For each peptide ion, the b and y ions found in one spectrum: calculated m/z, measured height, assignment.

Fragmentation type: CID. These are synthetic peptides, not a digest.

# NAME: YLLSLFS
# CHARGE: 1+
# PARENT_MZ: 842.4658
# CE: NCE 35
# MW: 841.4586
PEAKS
253.118=30 y(2)|277.155=60 b(2)|390.239=70 b(3)|453.234=70 y(4)|477.271=320 b(4)|
566.318=120 y(5)|590.355=679 b(5)|737.423=999 b(6)

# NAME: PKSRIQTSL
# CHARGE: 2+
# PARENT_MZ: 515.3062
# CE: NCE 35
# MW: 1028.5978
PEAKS
219.134=104 y(2)|226.155=224 b(2)|320.182=75 y(3)|355.719=134 b(6)++|406.243=462 b(7)++|
448.240=45 y(4)|449.759=999 b(8)++|466.780=313 y(8)++|469.288=89 b(4)|582.372=119 b(5)|
710.431=418 b(6)|717.425=60 y(6)|804.457=879 y(7)|811.478=104 b(7)|898.510=45 b(8)|
932.552=75 y(8)

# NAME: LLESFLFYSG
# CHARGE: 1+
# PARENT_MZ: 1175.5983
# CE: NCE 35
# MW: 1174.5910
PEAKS
443.250=50 b(4)|586.287=20 y(5)|590.318=190 b(5)|703.403=320 b(6)|733.356=30 y(6)|
820.388=50 y(7)|850.471=519 b(7)|949.430=60 y(8)|1013.534=999 b(8)|1100.566=729 b(9)

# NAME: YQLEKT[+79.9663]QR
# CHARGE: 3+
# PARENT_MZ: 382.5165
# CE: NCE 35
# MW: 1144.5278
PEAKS
175.119=30 y(1)|292.129=370 b(2)|303.178=130 y(2)|306.647=80 y(4)++|331.679=20 b(5)++|
371.168=589 y(5)++|405.213=30 b(3)|422.186=20 b(6)++|427.710=999 y(6)++|484.192=90 y(3)|
491.740=110 y(7)++|534.256=50 b(4)|612.286=30 y(4)|662.351=20 b(5)

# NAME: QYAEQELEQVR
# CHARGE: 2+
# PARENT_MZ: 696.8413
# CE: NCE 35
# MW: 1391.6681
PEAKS
274.187=250 y(2)|292.129=110 b(2)|363.166=100 b(3)|387.211=20 y(6)++|402.246=609 y(3)|
451.241=60 y(7)++|492.209=100 b(4)|515.762=40 y(8)++|531.289=999 y(4)|551.280=130 y(9)++|
620.267=70 b(5)|632.812=30 y(10)++|644.373=729 y(5)|749.310=80 b(6)|773.415=669 y(6)|
862.394=130 b(7)|901.474=699 y(7)|991.437=140 b(8)|1030.516=250 y(8)|1101.553=490 y(9)|
1119.495=90 b(9)|1218.564=180 b(10)

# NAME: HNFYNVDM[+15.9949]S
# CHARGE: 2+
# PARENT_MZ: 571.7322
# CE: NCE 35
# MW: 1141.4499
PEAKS
252.109=17 b(2)|253.085=100 y(2)|368.112=500 y(3)|388.180=33 b(6)++|399.178=83 b(3)|
467.181=183 y(4)|519.211=866 b(8)++|562.241=833 b(4)|581.224=100 y(5)|676.284=350 b(5)|
744.287=67 y(6)|775.352=999 b(6)|890.379=316 b(7)|891.355=166 y(7)|1037.415=33 b(8)

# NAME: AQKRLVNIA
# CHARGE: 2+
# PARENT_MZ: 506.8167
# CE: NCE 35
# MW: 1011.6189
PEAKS
200.103=180 b(2)|203.139=40 y(2)|299.195=10 b(5)++|317.182=20 y(3)|343.221=10 y(6)++|
348.729=50 b(6)++|405.751=150 b(7)++|407.269=50 y(7)++|416.250=30 y(4)|462.293=999 b(8)++|
471.298=150 y(8)++|484.299=110 b(4)|597.383=100 b(5)|685.436=70 y(6)|696.452=360 b(6)|
810.494=110 b(7)|813.531=130 y(7)

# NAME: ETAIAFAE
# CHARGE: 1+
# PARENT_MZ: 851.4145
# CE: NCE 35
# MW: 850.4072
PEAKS
302.135=20 b(3)|366.166=20 y(3)|415.219=40 b(4)|437.203=130 y(4)|486.256=270 b(5)|
550.287=130 y(5)|621.324=90 y(6)|633.324=839 b(6)|704.361=999 b(7)

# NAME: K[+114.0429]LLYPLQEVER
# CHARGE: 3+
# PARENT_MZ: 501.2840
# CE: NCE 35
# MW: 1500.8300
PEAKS
175.119=30 y(1)|304.162=70 y(2)|330.669=220 y(5)++|356.229=30 b(2)|365.218=300 b(5)++|
403.230=130 y(3)|421.760=440 b(6)++|435.738=120 y(7)++|469.313=60 b(3)|485.790=999 b(7)++|
517.269=60 y(8)++|532.273=380 y(4)|550.311=120 b(8)++|573.811=80 y(9)++|599.845=50 b(9)++|
632.377=200 b(4)|660.331=539 y(5)|664.366=30 b(10)++|729.429=50 b(5)|773.415=30 y(6)|
842.513=130 b(6)|870.468=10 y(7)

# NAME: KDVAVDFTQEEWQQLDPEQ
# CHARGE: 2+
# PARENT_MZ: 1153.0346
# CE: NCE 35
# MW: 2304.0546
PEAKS
343.198=20 b(3)|373.172=320 y(3)|414.235=20 b(4)|488.199=190 y(4)|513.303=120 b(5)|
601.283=40 y(5)|628.330=90 b(6)|729.341=80 y(6)|775.398=150 b(7)|852.897=20 b(14)++|
857.400=120 y(7)|876.446=120 b(8)|909.439=50 b(15)++|966.952=110 b(16)++|1004.505=180 b(9)|
1015.479=70 b(17)++|1043.479=210 y(8)|1080.000=689 b(18)++|1133.547=170 b(10)|1172.522=30 y(9)|
1262.590=230 b(11)|1301.564=90 y(10)|1429.623=80 y(11)|1448.669=260 b(12)|1530.671=100 y(12)|
1576.728=230 b(13)|1677.739=60 y(13)|1704.786=170 b(14)|1792.766=80 y(14)|1817.870=390 b(15)|
1891.834=20 y(15)|1932.897=999 b(16)|1962.872=10 y(16)